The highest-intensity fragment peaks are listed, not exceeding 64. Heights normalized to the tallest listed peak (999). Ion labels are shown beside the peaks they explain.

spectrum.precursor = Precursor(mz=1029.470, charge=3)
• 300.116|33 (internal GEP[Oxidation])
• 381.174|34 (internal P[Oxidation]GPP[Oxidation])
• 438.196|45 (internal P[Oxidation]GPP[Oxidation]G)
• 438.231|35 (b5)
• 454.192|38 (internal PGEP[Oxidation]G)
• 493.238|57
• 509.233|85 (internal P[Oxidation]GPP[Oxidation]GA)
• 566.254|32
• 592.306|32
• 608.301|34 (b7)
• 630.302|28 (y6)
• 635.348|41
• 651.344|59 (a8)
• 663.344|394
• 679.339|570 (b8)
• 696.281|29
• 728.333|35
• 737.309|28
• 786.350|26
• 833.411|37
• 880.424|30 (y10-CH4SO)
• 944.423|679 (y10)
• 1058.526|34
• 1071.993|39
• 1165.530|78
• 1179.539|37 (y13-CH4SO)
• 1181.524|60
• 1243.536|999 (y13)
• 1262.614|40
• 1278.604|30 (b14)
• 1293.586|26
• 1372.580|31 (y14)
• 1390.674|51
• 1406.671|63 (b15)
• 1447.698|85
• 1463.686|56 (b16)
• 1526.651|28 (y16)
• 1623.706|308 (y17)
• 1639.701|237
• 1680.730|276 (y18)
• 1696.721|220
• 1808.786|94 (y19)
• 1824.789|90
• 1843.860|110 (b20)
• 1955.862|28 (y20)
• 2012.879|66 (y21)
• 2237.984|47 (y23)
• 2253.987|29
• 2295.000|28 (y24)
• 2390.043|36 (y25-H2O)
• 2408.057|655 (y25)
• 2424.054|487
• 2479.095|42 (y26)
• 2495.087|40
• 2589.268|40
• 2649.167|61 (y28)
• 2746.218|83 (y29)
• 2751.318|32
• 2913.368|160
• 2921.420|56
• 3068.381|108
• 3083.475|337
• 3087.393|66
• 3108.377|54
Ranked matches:
1) GLP[Oxidation]GPP[Oxidation]GAP[Oxidation]GPQGFQGPPGEP[Oxidation]GEP[Oxidation]GGSGPM[Oxidation]GPR | 0.25
2) GLP[Oxidation]GPP[Oxidation]GAPGP[Oxidation]QGFQGPPGEP[Oxidation]GEP[Oxidation]GGSGPM[Oxidation]GPR | 0.05
The site of the modification is ambiguous.

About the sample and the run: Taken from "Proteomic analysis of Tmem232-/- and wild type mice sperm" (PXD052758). The sample analysed here came from Mus musculus. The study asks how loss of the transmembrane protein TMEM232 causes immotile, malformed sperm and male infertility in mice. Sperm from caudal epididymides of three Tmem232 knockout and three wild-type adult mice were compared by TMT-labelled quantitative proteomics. Conditions of this sample: material: sperm from caudal epididymis; time: 8 weeks old; multiplexed genotypes: Tmem232 knockout and wild type. Digested with trypsin. What were the spectra measured on? timsTOF Pro. Fragments with a clear isotope pattern were recalculated as singly charged ions.